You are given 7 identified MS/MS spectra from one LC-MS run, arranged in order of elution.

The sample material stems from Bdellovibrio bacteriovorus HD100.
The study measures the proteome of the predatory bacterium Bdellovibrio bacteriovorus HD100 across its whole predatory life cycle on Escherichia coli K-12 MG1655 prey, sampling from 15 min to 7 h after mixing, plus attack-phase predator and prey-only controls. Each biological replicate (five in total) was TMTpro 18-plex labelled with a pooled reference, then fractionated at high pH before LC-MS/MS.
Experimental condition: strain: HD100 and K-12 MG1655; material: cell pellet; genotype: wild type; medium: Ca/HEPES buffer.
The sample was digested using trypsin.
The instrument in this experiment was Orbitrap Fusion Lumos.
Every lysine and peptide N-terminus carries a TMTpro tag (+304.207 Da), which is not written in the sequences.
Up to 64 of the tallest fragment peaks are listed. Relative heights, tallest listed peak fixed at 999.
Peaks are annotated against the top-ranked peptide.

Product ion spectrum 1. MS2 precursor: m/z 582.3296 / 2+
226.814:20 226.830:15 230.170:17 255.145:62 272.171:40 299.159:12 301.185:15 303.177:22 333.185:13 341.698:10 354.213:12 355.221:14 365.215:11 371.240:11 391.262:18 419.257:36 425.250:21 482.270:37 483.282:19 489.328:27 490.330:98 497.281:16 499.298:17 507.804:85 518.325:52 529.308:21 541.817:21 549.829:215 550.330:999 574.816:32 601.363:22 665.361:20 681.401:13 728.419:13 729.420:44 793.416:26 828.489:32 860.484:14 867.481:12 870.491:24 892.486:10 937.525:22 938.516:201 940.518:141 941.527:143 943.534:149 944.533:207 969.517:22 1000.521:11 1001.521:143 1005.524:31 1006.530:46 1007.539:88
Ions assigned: {"272.171": "y2", "371.240": "y3", "499.298": "y4", "419.257": "b1", "518.325": "b2", "665.361": "b3", "793.416": "b4", "892.486": "b5", "255.145": "y2-NH3", "354.213": "y3-NH3", "482.270": "y4-NH3", "681.401": "y6-CH4SO", "601.363": "b3-CH4SO", "729.420": "b4-CH4SO", "828.489": "b5-CH4SO", "391.262": "a1", "490.330": "a2", "550.330": "prec-CH4SO^2"}
Possible sequences:
1. NVM[+15.9949]QVPR 0.90
Intensity explained: 45% | Measured neutral mass: 1162.645 Da

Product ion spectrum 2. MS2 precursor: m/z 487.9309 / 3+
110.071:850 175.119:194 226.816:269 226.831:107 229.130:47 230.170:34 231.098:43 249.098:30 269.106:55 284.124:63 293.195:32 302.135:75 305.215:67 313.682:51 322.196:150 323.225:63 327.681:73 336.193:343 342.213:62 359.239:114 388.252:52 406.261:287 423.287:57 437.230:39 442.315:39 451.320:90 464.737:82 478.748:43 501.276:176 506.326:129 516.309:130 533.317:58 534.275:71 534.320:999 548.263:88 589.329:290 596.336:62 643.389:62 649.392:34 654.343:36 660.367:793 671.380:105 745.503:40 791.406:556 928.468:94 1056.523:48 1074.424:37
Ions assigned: {"175.119": "y1", "359.239": "y3", "589.329": "y5", "660.367": "y6", "791.406": "y7", "928.468": "y8", "464.737": "y8^2", "1056.523": "y9", "406.261": "b1", "534.320": "b2", "671.380": "b3", "336.193": "b3^2", "437.230": "b5^2", "229.130": "y2-NH3", "342.213": "y3-NH3", "516.309": "b2-H2O", "327.681": "b3-NH3^2", "478.748": "b6-H2O^2", "506.326": "a2", "643.389": "a3", "231.098": "internal TE", "269.106": "internal HM", "284.124": "internal ATE-H2O", "302.135": "internal ATE", "110.071": "H immonium", "305.215": "cleaved tag"}
Possible sequences:
1. TQHMATELAR 0.99
Intensity explained: 78% | Measured neutral mass: 1460.771 Da

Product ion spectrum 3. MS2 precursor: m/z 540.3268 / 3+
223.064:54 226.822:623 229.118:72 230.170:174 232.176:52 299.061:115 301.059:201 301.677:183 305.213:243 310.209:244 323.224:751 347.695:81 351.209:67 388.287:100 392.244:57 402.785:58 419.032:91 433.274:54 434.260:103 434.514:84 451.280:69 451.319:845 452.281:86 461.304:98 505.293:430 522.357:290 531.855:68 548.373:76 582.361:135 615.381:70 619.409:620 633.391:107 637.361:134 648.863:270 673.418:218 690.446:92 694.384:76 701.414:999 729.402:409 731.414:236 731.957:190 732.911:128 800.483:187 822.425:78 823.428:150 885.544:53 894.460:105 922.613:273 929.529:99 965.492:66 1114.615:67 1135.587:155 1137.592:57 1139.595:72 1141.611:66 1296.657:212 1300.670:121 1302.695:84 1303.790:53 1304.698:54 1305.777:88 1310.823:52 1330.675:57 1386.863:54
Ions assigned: {"451.319": "y1", "522.357": "y2", "619.409": "y3", "310.209": "y3^2", "690.446": "y4", "434.260": "b1", "505.293": "b2", "701.414": "b4", "800.483": "b5", "929.529": "b6", "673.418": "y4-NH3", "305.213": "cleaved tag"}
Possible sequences:
1. EAPVVEAPAK 0.99
Intensity explained: 39% | Measured neutral mass: 1617.959 Da

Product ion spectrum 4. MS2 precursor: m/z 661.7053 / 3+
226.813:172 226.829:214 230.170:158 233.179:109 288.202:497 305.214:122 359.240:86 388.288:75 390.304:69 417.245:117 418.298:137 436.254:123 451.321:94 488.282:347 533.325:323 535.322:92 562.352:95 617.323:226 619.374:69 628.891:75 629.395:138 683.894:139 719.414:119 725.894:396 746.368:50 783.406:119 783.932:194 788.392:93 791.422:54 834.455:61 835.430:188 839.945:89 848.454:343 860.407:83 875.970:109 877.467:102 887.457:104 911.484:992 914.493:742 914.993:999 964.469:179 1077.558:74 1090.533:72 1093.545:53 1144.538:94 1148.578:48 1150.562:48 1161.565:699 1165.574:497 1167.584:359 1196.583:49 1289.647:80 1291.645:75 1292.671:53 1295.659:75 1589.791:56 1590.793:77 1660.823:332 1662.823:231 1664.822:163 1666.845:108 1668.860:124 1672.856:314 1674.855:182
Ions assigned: {"288.202": "y2", "417.245": "y3", "617.323": "y5", "746.368": "y6", "860.407": "y7", "725.894": "y10^2", "783.406": "y11^2", "418.298": "b1", "533.325": "b2", "562.352": "b5^2", "619.374": "b6^2", "683.894": "b7^2", "719.414": "b8^2", "783.932": "b9^2", "848.454": "b10^2", "839.945": "b10-NH3^2", "390.304": "a1", "305.214": "cleaved tag"}
Possible sequences:
1. LDSAKNEAEEIR 0.99
Intensity explained: 26% | Measured neutral mass: 1982.094 Da
Likely interfering peptide: MVNADELAR [z=2] - y3 359.240, y4 488.282, b2 535.322, y7 788.392, b5 835.430, y8 887.457, b6 964.469, b7 1077.558

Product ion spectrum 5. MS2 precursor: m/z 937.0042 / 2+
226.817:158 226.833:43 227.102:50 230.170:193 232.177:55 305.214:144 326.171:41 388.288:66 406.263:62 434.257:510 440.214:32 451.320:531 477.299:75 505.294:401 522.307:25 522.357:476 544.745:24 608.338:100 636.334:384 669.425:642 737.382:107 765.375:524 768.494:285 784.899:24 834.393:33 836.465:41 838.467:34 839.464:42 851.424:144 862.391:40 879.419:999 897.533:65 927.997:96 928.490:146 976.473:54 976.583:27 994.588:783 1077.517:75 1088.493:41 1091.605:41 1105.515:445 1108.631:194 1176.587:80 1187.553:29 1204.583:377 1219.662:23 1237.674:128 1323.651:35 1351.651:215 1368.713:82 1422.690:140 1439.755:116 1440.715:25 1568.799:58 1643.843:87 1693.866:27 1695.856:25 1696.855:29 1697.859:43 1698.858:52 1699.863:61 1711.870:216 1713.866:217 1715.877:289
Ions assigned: {"451.320": "y1", "522.357": "y2", "669.425": "y3", "768.494": "y4", "897.533": "y5", "994.588": "y6", "1108.631": "y7", "1237.674": "y8", "1368.713": "y9", "1439.755": "y10", "434.257": "b1", "505.294": "b2", "636.334": "b3", "765.375": "b4", "879.419": "b5", "976.473": "b6", "1105.515": "b7", "1204.583": "b8", "1351.651": "b9", "1422.690": "b10", "976.583": "y6-H2O", "1091.605": "y7-NH3", "1219.662": "y8-H2O", "862.391": "b5-NH3", "1088.493": "b7-NH3", "1187.553": "b8-NH3", "406.263": "a1", "477.299": "a2", "608.338": "a3", "737.382": "a4", "851.424": "a5", "1077.517": "a7", "1176.587": "a8", "1323.651": "a9", "927.997": "prec-H2O^2", "928.490": "prec-NH3^2", "227.102": "internal PE", "326.171": "internal PEV", "440.214": "internal NPEV", "305.214": "cleaved tag"}
Possible sequences:
1. EAMENPEVFAK 0.99
Intensity explained: 82% | Measured neutral mass: 1871.994 Da

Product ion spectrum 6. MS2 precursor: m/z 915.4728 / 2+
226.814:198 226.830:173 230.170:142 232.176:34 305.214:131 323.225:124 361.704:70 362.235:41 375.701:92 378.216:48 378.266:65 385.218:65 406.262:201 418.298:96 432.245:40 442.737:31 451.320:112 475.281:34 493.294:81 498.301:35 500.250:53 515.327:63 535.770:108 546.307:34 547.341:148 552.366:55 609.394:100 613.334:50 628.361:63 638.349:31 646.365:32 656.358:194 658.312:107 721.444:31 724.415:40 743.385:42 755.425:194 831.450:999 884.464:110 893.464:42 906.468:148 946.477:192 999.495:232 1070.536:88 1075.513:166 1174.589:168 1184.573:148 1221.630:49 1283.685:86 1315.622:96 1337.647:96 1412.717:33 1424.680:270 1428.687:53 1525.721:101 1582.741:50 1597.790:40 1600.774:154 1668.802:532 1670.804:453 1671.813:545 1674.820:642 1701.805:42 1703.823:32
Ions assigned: {"515.327": "y4", "646.365": "y5", "831.450": "y7", "946.477": "y8", "1075.513": "y9", "1174.589": "y10", "1337.647": "y11", "1424.680": "y12", "406.262": "b1", "493.294": "b2", "656.358": "b3", "755.425": "b4", "884.464": "b5", "999.495": "b6", "1070.536": "b7", "1184.573": "b8", "1315.622": "b9", "1428.687": "b10", "385.218": "y3-NH3", "498.301": "y4-NH3", "743.385": "y6-NH3", "475.281": "b2-H2O", "638.349": "b3-H2O", "378.266": "a1", "628.361": "a3", "906.468": "prec-H2O^2", "305.214": "cleaved tag"}
Possible sequences:
1. TSYVEDANMLQVR 0.99
Intensity explained: 46% | Measured neutral mass: 1828.931 Da

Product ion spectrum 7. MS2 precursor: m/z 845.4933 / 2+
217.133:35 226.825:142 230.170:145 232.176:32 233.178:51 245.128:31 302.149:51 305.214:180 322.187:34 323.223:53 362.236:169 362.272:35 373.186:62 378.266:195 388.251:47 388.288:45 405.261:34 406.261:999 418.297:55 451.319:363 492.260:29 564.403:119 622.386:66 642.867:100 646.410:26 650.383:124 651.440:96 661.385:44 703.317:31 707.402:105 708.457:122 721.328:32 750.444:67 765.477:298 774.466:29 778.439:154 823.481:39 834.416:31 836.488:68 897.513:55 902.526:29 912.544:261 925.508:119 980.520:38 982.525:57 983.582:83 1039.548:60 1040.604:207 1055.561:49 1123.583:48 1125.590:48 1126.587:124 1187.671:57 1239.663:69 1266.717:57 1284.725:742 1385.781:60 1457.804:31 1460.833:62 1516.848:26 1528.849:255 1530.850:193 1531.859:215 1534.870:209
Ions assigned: {"451.319": "y1", "564.403": "y2", "651.440": "y3", "708.457": "y4", "765.477": "y5", "912.544": "y6", "983.582": "y7", "1040.604": "y8", "1187.671": "y9", "1284.725": "y10", "642.867": "y10^2", "406.261": "b1", "650.383": "b3", "707.402": "b4", "778.439": "b5", "925.508": "b6", "982.525": "b7", "1039.548": "b8", "1126.587": "b9", "1239.663": "b10", "1266.717": "y10-H2O", "378.266": "a1", "622.386": "a3", "750.444": "a5", "897.513": "a6", "836.488": "prec-H2O^2", "217.133": "internal PF-CO", "245.128": "internal PF", "302.149": "internal PFG", "373.186": "internal PFGA", "305.214": "cleaved tag"}
Possible sequences:
1. TPFGAFGGSLK 0.99
Intensity explained: 68% | Measured neutral mass: 1688.972 Da